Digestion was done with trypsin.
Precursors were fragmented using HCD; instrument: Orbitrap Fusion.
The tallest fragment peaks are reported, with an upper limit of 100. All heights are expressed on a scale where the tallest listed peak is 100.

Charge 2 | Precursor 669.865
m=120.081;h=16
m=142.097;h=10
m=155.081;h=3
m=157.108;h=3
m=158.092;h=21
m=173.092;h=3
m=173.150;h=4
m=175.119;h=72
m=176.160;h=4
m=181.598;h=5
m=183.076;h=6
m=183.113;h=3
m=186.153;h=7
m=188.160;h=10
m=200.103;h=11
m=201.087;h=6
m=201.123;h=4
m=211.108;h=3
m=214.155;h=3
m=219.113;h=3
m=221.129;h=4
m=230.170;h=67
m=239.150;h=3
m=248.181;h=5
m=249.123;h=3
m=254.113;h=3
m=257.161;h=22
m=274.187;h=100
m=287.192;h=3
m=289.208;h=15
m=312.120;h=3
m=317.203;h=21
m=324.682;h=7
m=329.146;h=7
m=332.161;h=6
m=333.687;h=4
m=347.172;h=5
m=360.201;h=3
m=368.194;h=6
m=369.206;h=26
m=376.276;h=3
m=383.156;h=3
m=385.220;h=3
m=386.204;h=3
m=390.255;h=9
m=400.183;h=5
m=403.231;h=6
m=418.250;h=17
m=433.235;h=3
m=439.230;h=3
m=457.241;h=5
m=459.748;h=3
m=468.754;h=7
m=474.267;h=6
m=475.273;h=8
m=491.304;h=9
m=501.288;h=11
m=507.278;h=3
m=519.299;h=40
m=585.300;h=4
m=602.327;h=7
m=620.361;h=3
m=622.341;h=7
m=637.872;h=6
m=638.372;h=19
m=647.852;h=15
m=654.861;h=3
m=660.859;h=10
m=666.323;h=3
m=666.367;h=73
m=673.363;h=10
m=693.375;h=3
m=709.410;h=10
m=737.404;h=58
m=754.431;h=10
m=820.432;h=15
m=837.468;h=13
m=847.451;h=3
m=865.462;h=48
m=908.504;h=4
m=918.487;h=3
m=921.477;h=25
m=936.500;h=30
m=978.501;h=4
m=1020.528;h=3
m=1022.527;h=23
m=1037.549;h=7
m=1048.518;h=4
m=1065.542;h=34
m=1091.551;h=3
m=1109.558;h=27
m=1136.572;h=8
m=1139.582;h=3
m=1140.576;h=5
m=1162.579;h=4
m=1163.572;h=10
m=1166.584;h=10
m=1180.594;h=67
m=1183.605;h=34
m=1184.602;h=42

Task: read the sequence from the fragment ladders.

The uncharged mass of the precursor at m/z 669.865 (2+) is 1337.715 Da.

y series, reading in from the C-terminus, initial value water plus a proton (19.018):
y1 175.119: +156.101 = R
y2 274.187: +99.068 = V
y3 403.231: +129.044 = E
y4 474.267: +71.036 = A
y5 602.327: +128.060 = Q
y6 673.363: +71.036 = A
y7 820.432: +147.069 = F
y8 921.477: +101.045 = T
y9 1022.527: +101.050 = T
Spacing between the final y ion and MH+: 316.20 = S with the terminal +229.16

b fragments, read from the N-terminus, starting with one proton (1.007):
b1 317.203: +316.196 = S with the terminal +229.16
b2 418.250: +101.047 = T
b3 519.299: +101.049 = T
b4 666.367: +147.068 = F
b5 737.404: +71.037 = A
b6 865.462: +128.058 = Q
b7 936.500: +71.038 = A
b8 1065.542: +129.042 = E
Gap from the last b ion to MH+ - H2O: 255.17 = possibly R + V (order not shown)

Answer: the peptide is [TMT6plex]-STTFAQAEVR, with calculated mass 1337.714 Da.

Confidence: 99%
Fragment matches: imm(F) at 120.081; y1-H2O at 157.108; y1-NH3 at 158.092; internal AE-CO at 173.092; y1 at 175.119; internal AE-H2O at 183.076; internal AQ at 200.103; internal AE at 201.087; internal FA at 219.113; internal TF-CO at 221.129; cleaved tag at 230.170; internal TF at 249.123; y2-NH3 at 257.161; y2 at 274.187; a1 at 289.208; b1 at 317.203; internal QAE at 329.146; internal FAQ at 347.172; y3-H2O at 385.220; y3-NH3 at 386.204; a2 at 390.255; internal AQAE at 400.183; y3 at 403.231; b2 at 418.250; y4-NH3 at 457.241; y4 at 474.267; a3 at 491.304; b3-H2O at 501.288; b3 at 519.299; y5-NH3 at 585.300; y5 at 602.327; a4 at 638.372; p-H2O++ at 660.859; b4 at 666.367; y6 at 673.363; a5 at 709.410; b5 at 737.404; y7 at 820.432; a6 at 837.468; b6-H2O at 847.451; b6 at 865.462; a7 at 908.504; b7-H2O at 918.487; y8 at 921.477; b7 at 936.500; y9 at 1022.527; a8 at 1037.549; b8-NH3 at 1048.518; b8 at 1065.542